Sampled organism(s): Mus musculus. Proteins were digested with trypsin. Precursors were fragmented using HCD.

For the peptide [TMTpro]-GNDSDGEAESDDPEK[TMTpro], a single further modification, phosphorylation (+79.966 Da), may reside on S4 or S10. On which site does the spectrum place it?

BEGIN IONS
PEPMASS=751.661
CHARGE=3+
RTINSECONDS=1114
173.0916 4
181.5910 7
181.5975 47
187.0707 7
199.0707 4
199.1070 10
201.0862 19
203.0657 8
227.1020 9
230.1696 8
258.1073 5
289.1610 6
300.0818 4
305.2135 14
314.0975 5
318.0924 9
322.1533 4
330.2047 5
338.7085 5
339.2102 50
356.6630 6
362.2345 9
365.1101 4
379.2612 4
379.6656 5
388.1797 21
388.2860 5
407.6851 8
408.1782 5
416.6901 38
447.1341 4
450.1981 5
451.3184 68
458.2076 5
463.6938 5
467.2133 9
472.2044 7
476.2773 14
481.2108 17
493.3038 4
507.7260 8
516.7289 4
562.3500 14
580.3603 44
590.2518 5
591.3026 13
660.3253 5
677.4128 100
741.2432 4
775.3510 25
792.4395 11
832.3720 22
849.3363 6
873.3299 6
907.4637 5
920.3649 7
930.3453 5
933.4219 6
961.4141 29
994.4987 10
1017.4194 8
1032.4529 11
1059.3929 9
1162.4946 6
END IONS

The modified residue is S4: [TMTpro]-GNDS[Phospho]DGEAESDDPEK[TMTpro]. Supporting ion data: b5 at 873.3299, y6 at 994.4987 and b7 at 1059.3929. Fit: S4, not S10.

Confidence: confident
Assigned peaks: y1 451.3184 | y2 580.3603 | y3 677.4128 | y3 2+ 339.2102 | y4 792.4395 | y5 907.4637 | y6 994.4987 | b1 362.2345 | b2 476.2773 | b3 591.3026 | b5 873.3299 | b6 930.3453 | b7 1059.3929 | y2-H2O 562.3500 | y3-H2O 2+ 330.2047 | b4-H3PO4 660.3253 | b5-H3PO4 775.3510 | b6-H3PO4 832.3720 | b7-H3PO4 961.4141 | b8-H3PO4 1032.4529 | internal EA-CO 173.0916 | internal GE 187.0707 | internal PE-CO 199.1070 | internal EA 201.0862 | internal SD 203.0657 | internal PE 227.1020 | internal GEA 258.1073 | internal SDD-H2O 300.0818 | internal SDD 318.0924 | internal ESDD 447.1341 | cleaved tag 305.2135